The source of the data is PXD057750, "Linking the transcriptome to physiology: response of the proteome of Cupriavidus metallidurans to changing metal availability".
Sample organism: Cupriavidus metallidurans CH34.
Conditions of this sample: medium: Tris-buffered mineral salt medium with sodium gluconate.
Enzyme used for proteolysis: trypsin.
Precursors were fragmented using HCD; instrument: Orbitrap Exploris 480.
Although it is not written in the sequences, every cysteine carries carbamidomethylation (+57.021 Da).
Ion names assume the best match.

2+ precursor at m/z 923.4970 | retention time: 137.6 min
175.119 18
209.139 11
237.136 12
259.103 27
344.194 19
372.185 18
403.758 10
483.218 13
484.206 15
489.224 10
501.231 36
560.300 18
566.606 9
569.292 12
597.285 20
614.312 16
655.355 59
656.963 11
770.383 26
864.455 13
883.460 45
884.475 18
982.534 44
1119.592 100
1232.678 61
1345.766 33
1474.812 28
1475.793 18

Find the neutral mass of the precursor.
It is 1844.979 Da, since (m/z − 1.00728) × 2 gives that value.

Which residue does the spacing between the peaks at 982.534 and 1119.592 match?
The gap is 137.058, which matches histidine (H), residue mass 137.059.

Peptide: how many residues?
16 amino acid residues.

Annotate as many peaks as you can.
175.119: y1 +R; 655.355: y5; 770.383: y6 +D; 883.460: y7 +I; 982.534: y8 +V; 1119.592: y9 +H; 560.300: y9++; 1232.678: y10 +I; 1345.766: y11 +I; 1474.812: y12 +E; 259.103: b3 +GSN; 372.185: b4 +L; 501.231: b5 +E; 614.312: b6 +I; 864.455: b8 +IH; 483.218: b5-H2O; 484.206: b5-NH3; 597.285: b6-NH3; 344.194: a4; 209.139: internal HV-CO; 237.136: internal HV

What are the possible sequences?
GSNLEIIHVIDYGFLR
Conf.: high

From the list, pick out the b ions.
b3, b4, b5, b6 and b8.

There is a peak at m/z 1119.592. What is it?
m/z 1119.592 is assigned as y9, that is, the last 9 residues (HVIDYGFLR), charge 1+.

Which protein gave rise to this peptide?
Universal stress protein (uspA9, Q1LF16), residues 30 to 45.